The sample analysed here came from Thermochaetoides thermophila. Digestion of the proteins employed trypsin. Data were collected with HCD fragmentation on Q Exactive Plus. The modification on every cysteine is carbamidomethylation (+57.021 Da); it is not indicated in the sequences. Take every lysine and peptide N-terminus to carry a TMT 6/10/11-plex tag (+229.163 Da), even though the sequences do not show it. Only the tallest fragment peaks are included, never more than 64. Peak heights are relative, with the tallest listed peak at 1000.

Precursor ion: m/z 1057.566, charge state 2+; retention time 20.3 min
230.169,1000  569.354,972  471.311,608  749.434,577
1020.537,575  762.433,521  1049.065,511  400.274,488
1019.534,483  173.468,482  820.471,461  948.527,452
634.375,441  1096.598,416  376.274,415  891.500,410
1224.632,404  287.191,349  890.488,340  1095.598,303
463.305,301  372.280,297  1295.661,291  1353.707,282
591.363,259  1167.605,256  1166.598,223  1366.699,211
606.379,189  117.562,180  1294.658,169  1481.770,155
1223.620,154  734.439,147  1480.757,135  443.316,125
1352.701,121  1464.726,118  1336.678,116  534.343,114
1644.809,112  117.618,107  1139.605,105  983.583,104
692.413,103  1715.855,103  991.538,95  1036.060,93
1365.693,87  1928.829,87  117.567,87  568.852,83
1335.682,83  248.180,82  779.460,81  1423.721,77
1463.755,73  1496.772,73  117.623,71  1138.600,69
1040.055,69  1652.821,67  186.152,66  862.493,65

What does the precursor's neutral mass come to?
It is 2113.117 Da, since (m/z − 1.00728) × 2 gives that value.

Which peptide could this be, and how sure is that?
GIAYQQEFGAAGTGASK
Assignment confidence: 0.99

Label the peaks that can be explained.
230.169: tag ion, 471.311: b3+, 749.434: y6+, 1020.537: b7+ M+1, 762.433: b5+, 400.274: b2+, 1019.534: b7+, 820.471: y7+, 948.527: y9+, 634.375: b4+, 376.274: y1+, 891.500: y8+, 1224.632: y11+, 287.191: b1+, 890.488: b6+, 1095.598: y10+, 463.305: y2+, 372.280: a2+, 591.363: y4+, 1167.605: b8+ M+1, 1166.598: b8+, 606.379: a4+, 1294.658: b10+, 1481.770: y13+ M+1, 1223.620: b9+, 734.439: a5+, 1480.757: y13+, 443.316: a3+, 1352.701: y12+, 1336.678: y12-NH3+ M+1, 534.343: y3+, 692.413: y5+, 991.538: a7+, 1365.693: b11+, 1335.682: y12-NH3+, 1138.600: a8+, 862.493: a6+

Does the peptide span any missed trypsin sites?
No missed sites.

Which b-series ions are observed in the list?
b1, b2, b3, b4, b5, b6, b7, b8, b9, b10 and b11.

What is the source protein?
1,3-beta-glucanosyltransferase (CTHT_0068680, G0SH48, Chaetomium thermophilum), residues 24 to 40.